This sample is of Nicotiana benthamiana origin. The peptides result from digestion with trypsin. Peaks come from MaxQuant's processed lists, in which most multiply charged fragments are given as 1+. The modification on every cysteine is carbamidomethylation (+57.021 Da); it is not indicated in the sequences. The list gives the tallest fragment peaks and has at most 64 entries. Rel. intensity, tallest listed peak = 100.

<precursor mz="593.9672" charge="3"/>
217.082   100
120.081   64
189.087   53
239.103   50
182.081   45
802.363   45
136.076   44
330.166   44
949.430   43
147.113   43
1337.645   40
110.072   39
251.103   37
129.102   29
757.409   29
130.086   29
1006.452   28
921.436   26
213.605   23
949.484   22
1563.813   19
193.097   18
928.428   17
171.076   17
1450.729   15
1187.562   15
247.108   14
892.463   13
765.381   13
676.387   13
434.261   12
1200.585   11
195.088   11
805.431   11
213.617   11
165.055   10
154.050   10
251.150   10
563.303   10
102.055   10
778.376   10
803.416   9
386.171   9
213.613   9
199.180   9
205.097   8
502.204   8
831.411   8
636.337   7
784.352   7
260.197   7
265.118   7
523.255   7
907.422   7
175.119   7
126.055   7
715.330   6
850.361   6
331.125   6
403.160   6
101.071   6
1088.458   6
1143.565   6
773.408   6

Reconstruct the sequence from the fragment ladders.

The neutral mass calculated from the precursor m/z 593.9672 and charge 3+ is 1778.880 Da.

Take water plus a proton (19.018) as the start and read the y series from the C-terminus:
y1 147.113: +128.095 = K
y2 260.197: +113.084 = L/I
y4 434.261: +174.064 = a gap consistent with S + S
y5 563.303: +129.042 = E
y6 676.387: +113.084 = L/I
y7 805.431: +129.044 = E
y8 892.463: +87.032 = S
y9 949.484: +57.021 = G
y11 1143.565: +194.081 = perhaps G + H (order unknown)
y12 1200.585: +57.020 = G
y13 1337.645: +137.060 = H
y14 1450.729: +113.084 = L/I
y15 1563.813: +113.084 = L/I
Between the last y ion and the whole peptide (MH+): 216.07 = perhaps D + T, or E + S (order unknown)

The b ions, taken from the N-terminus, build up from a proton (1.007):
b2 217.082: +216.075 = perhaps D + T, or E + S (order unknown)
b3 330.166: +113.084 = L/I
b ion 831.411: +501.245 = a gap (residues unknown)

From these steps alone: <gap 216.075>LLHG<gap 194.081>GSELE<gap 174.064>LK. Leu and Ile weigh the same, so both are written L.

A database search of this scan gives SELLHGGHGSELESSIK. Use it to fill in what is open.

Gap 216.075 -> SE (216.075)
Gap 194.081 -> GH (194.080)
Gap 174.064 -> SS (174.064)
Its calculated mass is 1778.880 Da, and the precursor gives 1778.880.

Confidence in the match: 99%
What each peak is:
102.06	imm. E
110.07	imm. H
129.10	y1-H2O
130.09	y1-NH3
147.11	y1
189.09	a2
217.08	b2
260.20	y2
330.17	b3
434.26	y4
563.30	y5
676.39	y6
773.41	y15-H2O++
803.42	a8
805.43	y7
831.41	b8
892.46	y8
949.48	y9
1143.57	y11
1200.59	y12
1337.65	y13
1450.73	y14
1563.81	y15